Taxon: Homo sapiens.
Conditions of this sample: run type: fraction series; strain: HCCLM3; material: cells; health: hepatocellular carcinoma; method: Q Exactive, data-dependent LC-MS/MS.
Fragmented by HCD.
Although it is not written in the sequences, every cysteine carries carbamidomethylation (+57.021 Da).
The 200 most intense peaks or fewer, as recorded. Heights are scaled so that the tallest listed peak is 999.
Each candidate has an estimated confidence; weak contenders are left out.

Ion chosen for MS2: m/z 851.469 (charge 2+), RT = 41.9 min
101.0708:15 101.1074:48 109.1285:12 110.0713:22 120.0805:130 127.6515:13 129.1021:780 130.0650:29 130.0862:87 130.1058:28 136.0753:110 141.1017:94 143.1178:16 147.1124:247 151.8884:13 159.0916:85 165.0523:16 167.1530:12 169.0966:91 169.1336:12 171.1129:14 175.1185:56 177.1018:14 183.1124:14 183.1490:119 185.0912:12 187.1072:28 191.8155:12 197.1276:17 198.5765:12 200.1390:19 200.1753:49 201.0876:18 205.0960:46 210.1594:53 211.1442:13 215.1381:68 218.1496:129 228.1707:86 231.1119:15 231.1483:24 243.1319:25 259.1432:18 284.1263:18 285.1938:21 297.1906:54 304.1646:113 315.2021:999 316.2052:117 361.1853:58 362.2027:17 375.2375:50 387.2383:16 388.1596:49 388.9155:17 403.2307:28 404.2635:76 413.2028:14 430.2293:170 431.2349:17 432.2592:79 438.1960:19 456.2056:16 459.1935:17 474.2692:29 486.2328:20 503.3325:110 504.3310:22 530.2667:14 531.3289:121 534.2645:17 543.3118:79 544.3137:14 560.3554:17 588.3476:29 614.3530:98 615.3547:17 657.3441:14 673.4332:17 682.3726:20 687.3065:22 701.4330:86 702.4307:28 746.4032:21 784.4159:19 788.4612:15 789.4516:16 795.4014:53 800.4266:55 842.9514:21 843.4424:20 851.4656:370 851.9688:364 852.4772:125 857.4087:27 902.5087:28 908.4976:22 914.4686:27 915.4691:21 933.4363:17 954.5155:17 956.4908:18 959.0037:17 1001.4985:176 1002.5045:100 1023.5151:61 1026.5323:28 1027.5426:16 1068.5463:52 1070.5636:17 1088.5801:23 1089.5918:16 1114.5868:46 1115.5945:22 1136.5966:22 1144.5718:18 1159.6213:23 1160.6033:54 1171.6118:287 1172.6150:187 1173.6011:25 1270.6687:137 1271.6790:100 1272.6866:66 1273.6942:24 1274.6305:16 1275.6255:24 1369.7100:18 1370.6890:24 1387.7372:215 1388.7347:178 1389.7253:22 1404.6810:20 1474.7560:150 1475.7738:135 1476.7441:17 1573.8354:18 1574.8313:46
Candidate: KVGFVGISNWALDPAK
Confidence: 99%
Protein match: E3 ubiquitin-protein ligase RNF213 (RNF213, Q63HN8) | Location: 2878-2893
Explained peaks: 101.1074 -> a1 | 120.0805 -> imm. F | 129.1021 -> y1-18 | 130.0862 -> y1-17 | 130.1058 -> y1-18 isotope | 141.1017 -> internal-PA-28 | 143.1178 -> internal-GI-28 | 147.1124 -> y1 | 159.0916 -> imm. W | 169.0966 -> internal-PA | 171.1129 -> internal-GI | 177.1018 -> internal-GF-28 | 200.1390 -> y2-18 | 200.1753 -> a2 | 205.0960 -> internal-GF | 210.1594 -> b2-18 | 211.1442 -> b2-17 | 218.1496 -> y2 | 228.1707 -> b2 | 285.1938 -> b3 | 297.1906 -> y3-18 | 304.1646 -> internal-VGF | 315.2021 -> y3 | 316.2052 -> y3 isotope | 361.1853 -> internal-GFVG | 388.1596 -> internal-SNW | 403.2307 -> internal-VGFV | 404.2635 -> a4 | 413.2028 -> y4-17 | 430.2293 -> y4 | 431.2349 -> y4 isotope | 432.2592 -> b4 | 486.2328 -> internal-WALD | 503.3325 -> a5 | 504.3310 -> a5 isotope | 531.3289 -> b5 | 543.3118 -> y5 | 544.3137 -> y5 isotope | 560.3554 -> a6 | 588.3476 -> b6 | 614.3530 -> y6 | 615.3547 -> y6 isotope | 673.4332 -> a7 | 701.4330 -> b7 | 702.4307 -> b7 isotope | 788.4612 -> b8 | 800.4266 -> y7 | 842.9514 -> parent-17^2 | 851.4656 -> parent^2 | 851.9688 -> parent^2 isotope | 852.4772 -> parent^2 2nd isotope | 902.5087 -> b9 | 914.4686 -> y8 | 915.4691 -> y8 isotope | 1001.4985 -> y9 | 1002.5045 -> y9 isotope | 1070.5636 -> b10-18 | 1088.5801 -> b10 | 1089.5918 -> b10 isotope | 1114.5868 -> y10 | 1115.5945 -> y10 isotope | 1159.6213 -> b11 | 1171.6118 -> y11 | 1172.6150 -> y11 isotope | 1270.6687 -> y12 | 1271.6790 -> y12 isotope | 1272.6866 -> y12 2nd isotope | 1273.6942 -> y12 3rd isotope | 1369.7100 -> b13-18 | 1370.6890 -> b13-17 | 1387.7372 -> b13 | 1388.7347 -> b13 isotope | 1474.7560 -> y14 | 1573.8354 -> y15